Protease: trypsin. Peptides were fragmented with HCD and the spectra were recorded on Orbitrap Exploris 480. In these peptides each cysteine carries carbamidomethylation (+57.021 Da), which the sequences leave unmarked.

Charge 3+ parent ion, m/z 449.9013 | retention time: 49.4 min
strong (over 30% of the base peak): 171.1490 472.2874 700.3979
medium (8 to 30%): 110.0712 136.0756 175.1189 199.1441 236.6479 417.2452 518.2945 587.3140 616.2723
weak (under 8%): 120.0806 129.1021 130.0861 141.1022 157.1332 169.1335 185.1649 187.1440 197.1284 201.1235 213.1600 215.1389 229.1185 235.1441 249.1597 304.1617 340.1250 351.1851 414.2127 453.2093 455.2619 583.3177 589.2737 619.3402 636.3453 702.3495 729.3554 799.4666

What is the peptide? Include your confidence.
YLHSDITTLER
Match confidence: very strong

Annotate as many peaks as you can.
110.0712 (imm H); 136.0756 (imm Y); 175.1189 (y1); 249.1597 (a2); 304.1617 (y2); 340.1250 (int(HSD)); 414.2127 (b3); 417.2452 (y3); 453.2093 (int(LHSD)); 518.2945 (y4); 616.2723 (b5); 619.3402 (y5); 729.3554 (b6)

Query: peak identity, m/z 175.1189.
The identity of the m/z 175.1189 peak is y1: the last residue (R), charge 1+.

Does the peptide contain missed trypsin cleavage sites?
No.

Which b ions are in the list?
b3, b5 and b6.

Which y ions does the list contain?
y1, y2, y3, y4 and y5.